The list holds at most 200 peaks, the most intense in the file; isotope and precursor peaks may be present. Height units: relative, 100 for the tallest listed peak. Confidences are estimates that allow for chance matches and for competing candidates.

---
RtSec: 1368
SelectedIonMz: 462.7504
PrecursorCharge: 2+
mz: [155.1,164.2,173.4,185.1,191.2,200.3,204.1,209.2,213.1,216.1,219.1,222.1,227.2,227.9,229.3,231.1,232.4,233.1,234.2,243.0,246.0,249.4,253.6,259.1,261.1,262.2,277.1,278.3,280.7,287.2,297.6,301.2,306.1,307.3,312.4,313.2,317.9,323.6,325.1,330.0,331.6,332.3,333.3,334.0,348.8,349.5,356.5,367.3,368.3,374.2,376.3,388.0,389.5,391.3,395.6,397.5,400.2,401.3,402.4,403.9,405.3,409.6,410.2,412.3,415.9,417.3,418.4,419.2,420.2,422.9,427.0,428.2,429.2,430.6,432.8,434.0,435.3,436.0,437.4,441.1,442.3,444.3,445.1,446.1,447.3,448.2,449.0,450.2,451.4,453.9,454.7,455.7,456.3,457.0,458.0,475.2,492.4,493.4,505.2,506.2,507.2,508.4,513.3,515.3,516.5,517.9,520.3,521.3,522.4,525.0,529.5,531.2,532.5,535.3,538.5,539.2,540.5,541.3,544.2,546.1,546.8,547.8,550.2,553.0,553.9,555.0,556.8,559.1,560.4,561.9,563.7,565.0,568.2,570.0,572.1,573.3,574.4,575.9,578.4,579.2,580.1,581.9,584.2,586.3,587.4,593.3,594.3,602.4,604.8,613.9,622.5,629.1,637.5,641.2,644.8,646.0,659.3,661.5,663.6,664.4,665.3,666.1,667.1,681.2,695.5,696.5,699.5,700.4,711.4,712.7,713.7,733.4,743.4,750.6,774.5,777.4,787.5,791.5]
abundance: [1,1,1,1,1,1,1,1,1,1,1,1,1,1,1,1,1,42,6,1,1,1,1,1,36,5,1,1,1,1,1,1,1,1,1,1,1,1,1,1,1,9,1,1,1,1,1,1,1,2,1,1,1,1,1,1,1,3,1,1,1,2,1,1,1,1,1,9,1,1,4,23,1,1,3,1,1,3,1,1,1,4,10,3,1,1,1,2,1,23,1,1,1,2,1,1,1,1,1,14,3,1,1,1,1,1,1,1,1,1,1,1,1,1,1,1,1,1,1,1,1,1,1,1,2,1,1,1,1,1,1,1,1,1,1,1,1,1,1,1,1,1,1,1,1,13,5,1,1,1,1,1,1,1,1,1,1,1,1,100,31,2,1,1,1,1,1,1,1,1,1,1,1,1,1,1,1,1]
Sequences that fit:
  FIASPYAR 0.99
PTMs: none | Formula: C44H65N11O11 | Calculated mass: 923.4865 Da | Matched intensity: 68% | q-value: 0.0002
Ion assignments:
233.1 a2
261.1 b2
332.3 b3
401.3 b4-H2O
402.4 b4-H2O isotope
419.2 b4
420.2 b4 isotope
453.9 parent-H2O++
506.2 y4
507.2 y4 isotope
593.3 y5
594.3 y5 isotope
664.4 y6
665.3 y6 isotope

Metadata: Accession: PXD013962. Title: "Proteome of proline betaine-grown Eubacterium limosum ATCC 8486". Sample: Eubacterium limosum. Proteolysis: trypsin. The spectra were recorded on Orbitrap Fusion. Expect fragment mass errors of up to 0.5 m/z.